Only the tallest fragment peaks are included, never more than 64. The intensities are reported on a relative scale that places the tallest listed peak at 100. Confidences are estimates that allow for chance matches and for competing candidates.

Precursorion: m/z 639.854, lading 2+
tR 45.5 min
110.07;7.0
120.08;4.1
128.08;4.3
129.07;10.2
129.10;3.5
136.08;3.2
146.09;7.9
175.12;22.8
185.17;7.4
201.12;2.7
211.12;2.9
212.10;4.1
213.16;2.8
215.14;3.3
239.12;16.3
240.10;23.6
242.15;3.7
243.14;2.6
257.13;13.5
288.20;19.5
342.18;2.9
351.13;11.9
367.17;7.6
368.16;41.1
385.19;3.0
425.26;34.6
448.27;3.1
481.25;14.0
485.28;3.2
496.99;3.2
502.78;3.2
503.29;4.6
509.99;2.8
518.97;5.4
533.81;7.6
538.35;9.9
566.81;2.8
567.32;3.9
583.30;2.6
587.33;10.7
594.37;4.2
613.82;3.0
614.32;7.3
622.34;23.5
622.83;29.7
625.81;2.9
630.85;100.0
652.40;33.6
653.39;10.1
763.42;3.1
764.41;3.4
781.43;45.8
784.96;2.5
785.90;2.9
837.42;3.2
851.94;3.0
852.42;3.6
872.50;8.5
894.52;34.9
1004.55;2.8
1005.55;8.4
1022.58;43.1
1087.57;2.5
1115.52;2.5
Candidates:
1. QQQLENIHLR, 99%
PTMs: none
Elemental formula: C54H91N19O17
Calculated monoisotopic mass: 1277.6840 Da
Intensity explained: 70%
Source protein: COMM domain-containing protein 10 (COMMD10, Q9Y6G5)
Location: 93-102
Organism: Homo sapiens
Measured neutral mass: 1277.693 Da
Order not shown by the fragments: none
Assigned peaks: 175.12: y(1); 288.20: y(2); 425.26: y(3); 538.35: y(4); 652.40: y(5); 781.43: y(6); 894.52: y(7); 1022.58: y(8); 257.13: b(2); 385.19: b(3); 763.42: y(6)-H2O; 764.41: y(6)-NH3; 1005.55: y(8)-NH3; 502.78: y(8)-H2O++; 566.81: y(9)-H2O++; 567.32: y(9)-NH3++; 239.12: b(2)-H2O; 240.10: b(2)-NH3; 367.17: b(3)-H2O; 368.16: b(3)-NH3; 481.25: b(4)-NH3; 837.42: b(7)-NH3; 1087.57: b(9)-NH3; 630.85: prec-H2O++; 215.14: internal LE-CO; 242.15: internal QL; 243.14: internal LE; 110.07: H immonium

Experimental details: Species of origin: Homo sapiens. How were the ions fragmented? By HCD.